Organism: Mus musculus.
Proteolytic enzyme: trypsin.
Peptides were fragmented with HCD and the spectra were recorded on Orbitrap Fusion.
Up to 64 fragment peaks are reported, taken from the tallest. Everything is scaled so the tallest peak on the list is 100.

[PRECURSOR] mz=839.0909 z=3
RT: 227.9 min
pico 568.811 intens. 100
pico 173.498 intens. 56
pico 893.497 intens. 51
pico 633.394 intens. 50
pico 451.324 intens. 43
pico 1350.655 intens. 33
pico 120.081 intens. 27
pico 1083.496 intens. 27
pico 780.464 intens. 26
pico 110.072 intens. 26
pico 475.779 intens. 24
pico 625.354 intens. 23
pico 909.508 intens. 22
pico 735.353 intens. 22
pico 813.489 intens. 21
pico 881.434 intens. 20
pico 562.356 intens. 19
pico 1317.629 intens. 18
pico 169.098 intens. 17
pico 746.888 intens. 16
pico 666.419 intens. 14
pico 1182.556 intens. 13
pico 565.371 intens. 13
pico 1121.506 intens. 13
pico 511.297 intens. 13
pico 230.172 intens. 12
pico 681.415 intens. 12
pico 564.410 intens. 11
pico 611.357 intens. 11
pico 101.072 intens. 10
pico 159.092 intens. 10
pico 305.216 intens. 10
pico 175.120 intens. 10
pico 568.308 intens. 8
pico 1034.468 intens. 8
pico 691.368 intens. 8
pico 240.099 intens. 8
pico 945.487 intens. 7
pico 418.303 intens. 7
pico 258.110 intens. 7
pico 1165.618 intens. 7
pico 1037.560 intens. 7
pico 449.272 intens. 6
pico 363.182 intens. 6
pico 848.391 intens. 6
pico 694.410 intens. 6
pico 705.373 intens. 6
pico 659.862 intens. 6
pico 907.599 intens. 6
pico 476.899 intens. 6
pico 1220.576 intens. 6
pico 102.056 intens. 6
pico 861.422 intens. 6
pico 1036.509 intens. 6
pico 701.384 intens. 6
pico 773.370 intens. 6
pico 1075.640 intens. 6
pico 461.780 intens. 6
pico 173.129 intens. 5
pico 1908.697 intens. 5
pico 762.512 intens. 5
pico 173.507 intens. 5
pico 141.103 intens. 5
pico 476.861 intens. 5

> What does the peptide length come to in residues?
21 residues in total.

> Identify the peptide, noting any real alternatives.
(tmtpro)-GSLAFEQQPAVSDSFANVMGR
Confidence in the match: confident, 99%

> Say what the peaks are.
175.120 y1
363.182 y3
881.434 y8
1083.496 y10
1182.556 y11
1350.655 y13
449.272 b2
562.356 b3
633.394 b4
780.464 b5
909.508 b6
1037.560 b7
1165.618 b8
101.072 imm(Q)
102.056 imm(E)
120.081 imm(F)
305.216 whole tag
Likely interfering peptide: (tmtpro)-LFTFHADIC(cam)TLPDTEK(tmtpro), 3+, precursor 839.45. Ions: y1 451.324, b2 565.371, b3 666.419, y3 681.415, b4 813.489, y5 893.497